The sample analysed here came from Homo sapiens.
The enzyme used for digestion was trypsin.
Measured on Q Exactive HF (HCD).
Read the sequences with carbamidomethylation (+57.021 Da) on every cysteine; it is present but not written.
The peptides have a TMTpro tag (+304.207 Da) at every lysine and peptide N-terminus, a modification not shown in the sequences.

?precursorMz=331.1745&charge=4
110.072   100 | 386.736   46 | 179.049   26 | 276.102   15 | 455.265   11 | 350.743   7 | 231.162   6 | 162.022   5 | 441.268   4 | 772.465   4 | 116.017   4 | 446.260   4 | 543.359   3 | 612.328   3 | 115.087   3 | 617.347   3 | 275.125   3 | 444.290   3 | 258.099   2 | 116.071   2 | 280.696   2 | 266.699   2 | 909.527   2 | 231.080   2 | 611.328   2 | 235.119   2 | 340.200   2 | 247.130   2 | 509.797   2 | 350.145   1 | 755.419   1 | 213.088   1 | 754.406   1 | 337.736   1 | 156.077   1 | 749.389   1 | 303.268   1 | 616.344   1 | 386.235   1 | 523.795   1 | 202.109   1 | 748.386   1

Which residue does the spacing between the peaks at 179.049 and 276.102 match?
The match is proline (P): gap 97.053, residue mass 97.053.

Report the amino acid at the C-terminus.
C, that is, cysteine.

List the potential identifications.
#1 RVPDHHPC, 0.99

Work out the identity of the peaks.
110.072 -> imm. H; 386.736 -> b4++; 179.049 -> y1+; 276.102 -> y2+; 455.265 -> b5++; 231.162 -> b1++; 772.465 -> b4+; 446.260 -> b5-H2O++; 543.359 -> b2-NH3+; 275.125 -> int(HH); 280.696 -> b2++; 909.527 -> b5+; 235.119 -> int(HP); 247.130 -> int(HH-CO); 350.145 -> int(PDH); 213.088 -> int(PD); 523.795 -> b6++

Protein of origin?
T-complex protein 1 subunit beta (CCT2, P78371), residues 528 to 535.

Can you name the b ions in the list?
b1, b2, b4, b5 and b6.

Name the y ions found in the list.
y1 and y2.